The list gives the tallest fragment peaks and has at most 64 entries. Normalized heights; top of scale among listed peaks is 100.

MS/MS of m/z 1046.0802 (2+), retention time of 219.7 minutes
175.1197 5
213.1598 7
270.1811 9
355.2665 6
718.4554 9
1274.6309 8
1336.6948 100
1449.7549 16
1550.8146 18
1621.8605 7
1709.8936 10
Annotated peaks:
175.1197: y(1) +R
718.4554: y(6)
1336.6948: y(11)
1449.7549: y(12) +L
1550.8146: y(13) +T
1621.8605: y(14) +A
213.1598: b(2) +LV
270.1811: b(3) +G
Matches:
* LVGLSATLPNYEDVALFLR, fairly confident, 90%
Theoretical neutral mass: 2090.1412 Da | Precursor error: +2.2 ppm | Explained intensity: 88%

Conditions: The sample was digested using trypsin. Recorded on Q Exactive.